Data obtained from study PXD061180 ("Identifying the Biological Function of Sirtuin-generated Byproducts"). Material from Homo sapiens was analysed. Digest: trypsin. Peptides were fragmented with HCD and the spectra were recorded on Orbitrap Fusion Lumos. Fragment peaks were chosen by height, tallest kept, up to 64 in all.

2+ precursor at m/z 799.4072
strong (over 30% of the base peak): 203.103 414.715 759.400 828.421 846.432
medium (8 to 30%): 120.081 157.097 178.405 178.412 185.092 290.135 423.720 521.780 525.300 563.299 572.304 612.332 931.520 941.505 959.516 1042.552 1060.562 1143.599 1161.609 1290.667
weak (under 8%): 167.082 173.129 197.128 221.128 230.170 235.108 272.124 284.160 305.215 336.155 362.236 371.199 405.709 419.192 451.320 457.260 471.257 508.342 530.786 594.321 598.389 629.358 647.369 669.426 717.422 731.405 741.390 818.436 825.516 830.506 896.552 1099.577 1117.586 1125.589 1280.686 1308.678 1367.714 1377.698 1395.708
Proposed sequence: [TMTpro]-GYSFSLTTFSPS (high)
Chemical formula: C68[13C]7H109N13[15N]2O23
Monoisotopic mass: 1596.7996 Da
Intensity explained: 69%
Backbone bonds with an ion: 10 of 11
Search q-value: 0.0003
Peptide ends: one end was not made by the enzyme
Annotation: y2 (203.10), y3 (290.14), b1 (362.24), b2 (525.30), b3 (612.33), b4 (759.40), b5 (846.43), b6 (959.52), b7 (1060.56), b8 (1161.61), b9 (1308.68), b10 (1395.71), y2-H2O (185.09), y3-H2O (272.12), y4-H2O (419.19), b3-H2O (594.32), b4-H2O (741.39), b5-H2O (828.42), b6-H2O (941.51), b7-H2O (1042.55), b8-H2O (1143.60), b9-H2O (1290.67), b10-H2O (1377.70), a4 (731.41), a5 (818.44), a6 (931.52), a9 (1280.69), a10 (1367.71), int SF (235.11), int TFS (336.16), imm F (120.08), whole tag (305.22)